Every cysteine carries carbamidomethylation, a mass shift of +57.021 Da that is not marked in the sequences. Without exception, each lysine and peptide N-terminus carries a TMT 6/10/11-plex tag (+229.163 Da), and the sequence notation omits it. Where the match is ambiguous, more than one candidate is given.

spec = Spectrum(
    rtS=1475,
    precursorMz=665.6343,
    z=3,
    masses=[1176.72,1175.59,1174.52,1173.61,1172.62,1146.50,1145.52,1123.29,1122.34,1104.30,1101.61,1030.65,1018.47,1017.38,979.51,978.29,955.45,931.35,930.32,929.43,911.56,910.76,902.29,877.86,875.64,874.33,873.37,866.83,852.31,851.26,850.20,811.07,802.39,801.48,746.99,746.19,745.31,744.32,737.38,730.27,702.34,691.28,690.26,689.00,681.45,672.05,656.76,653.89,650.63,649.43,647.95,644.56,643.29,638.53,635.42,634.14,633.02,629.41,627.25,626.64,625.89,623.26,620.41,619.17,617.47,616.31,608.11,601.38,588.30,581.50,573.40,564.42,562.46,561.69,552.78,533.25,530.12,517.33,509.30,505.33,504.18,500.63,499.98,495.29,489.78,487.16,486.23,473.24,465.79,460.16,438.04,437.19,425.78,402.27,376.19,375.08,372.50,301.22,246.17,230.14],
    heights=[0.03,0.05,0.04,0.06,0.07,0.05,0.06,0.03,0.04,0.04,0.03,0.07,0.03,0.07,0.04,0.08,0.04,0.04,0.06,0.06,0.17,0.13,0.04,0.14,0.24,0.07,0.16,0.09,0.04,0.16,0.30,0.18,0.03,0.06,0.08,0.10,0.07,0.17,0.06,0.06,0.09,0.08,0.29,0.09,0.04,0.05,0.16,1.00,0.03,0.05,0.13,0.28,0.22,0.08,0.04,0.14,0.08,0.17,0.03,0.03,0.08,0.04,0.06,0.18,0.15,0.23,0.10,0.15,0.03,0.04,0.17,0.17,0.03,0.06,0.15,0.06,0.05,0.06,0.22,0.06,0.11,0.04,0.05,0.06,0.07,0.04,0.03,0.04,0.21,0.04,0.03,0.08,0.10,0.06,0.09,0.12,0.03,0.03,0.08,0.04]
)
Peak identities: 246.17: y2 +AR, 375.08: y3 +E, 504.18: y4 +E, 619.17: y5 +D, 690.26: y6 +A, 850.20: y7 +C, 425.78: y7^2, 978.29: y8 +Q, 489.78: y8^2, 533.25: y9^2 +S, 1122.34: y10 +G, 561.69: y10^2, 460.16: b2 +TE, 517.33: b3 +G, 616.31: b4 +V, 744.32: b5 +Q, 873.37: b6 +E, 930.32: b7 +G, 465.79: b7^2, 1017.38: b8 +S, 509.30: b8^2, 1145.52: b9 +Q, 573.40: b9^2, 689.00: b11^2 +CA, 746.19: b12^2 +D, 811.07: b13^2 +E, 875.64: b14^2 +E, 910.76: b15^2 +A, 487.16: y4-17, 552.78: y10-18^2, 564.42: b9-18^2, 691.28: y6 isotope, 745.31: b5 isotope, 851.26: y7 isotope, 874.33: b6 isotope, 931.35: b7 isotope, 1018.47: b8 isotope, 1123.29: y10 isotope, 1146.50: b9 isotope
Best match: TEGVQEGSQCADEEAR (prob. 99%)
Modified residues: only the fixed ones | Calculated monoisotopic mass: 1993.8850 Da | Error: -2.0 ppm | Bond coverage: 14 of 15 | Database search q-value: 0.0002 | Neutral mass: 1993.881 Da

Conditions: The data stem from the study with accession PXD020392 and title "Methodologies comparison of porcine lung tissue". Taxon: Sus scrofa domesticus. Experimental condition: material: lung tissue; tmt mix: control and hydrogen sulfide inhalation lung samples; fraction: fraction 4. The sample was digested using trypsin. Acquisition: CID on Orbitrap Fusion Lumos. Fragment tolerance: 0.5 m/z.